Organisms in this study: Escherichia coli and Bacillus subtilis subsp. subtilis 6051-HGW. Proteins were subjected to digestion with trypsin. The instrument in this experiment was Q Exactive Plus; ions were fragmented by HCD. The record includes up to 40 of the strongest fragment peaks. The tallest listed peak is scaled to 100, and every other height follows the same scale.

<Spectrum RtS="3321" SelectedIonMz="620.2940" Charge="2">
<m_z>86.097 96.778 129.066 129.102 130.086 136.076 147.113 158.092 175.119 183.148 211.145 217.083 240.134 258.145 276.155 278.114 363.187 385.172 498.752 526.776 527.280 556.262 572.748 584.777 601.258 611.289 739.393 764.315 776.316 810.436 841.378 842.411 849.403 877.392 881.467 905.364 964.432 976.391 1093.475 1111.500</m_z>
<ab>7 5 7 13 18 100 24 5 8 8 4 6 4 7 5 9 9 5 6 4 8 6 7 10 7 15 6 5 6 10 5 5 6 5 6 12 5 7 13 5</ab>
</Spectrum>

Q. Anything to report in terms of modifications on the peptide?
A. Yes, it carries carbamidomethylation on C6.

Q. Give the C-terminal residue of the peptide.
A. The residue is lysine (K).

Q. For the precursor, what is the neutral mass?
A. First m/z − 1.00728, then × 2: 1238.573 Da.

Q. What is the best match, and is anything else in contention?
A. QDDRIC[Carbamidomethyl]AYAK
Certainty: 0.99
Not ruled out: none

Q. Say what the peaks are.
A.
- 86.097: Imm-L/I
- 129.102: y1-18
- 130.086: y1-17
- 136.076: Imm-Y
- 147.113: y1
- 363.187: y6(2+)
- 498.752: y8(2+)
- 556.262: y9(2+)
- 611.289: parent-18(2+)
- 881.467: y7
- 1093.475: b9

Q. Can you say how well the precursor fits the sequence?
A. From the calculated m/z, 620.2930, an error of +1.7 ppm follows.

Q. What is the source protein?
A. Mycosubtilin synthase subunit B (mycB, Q9R9J0, Bacillus subtilis), residues 1408 to 1417.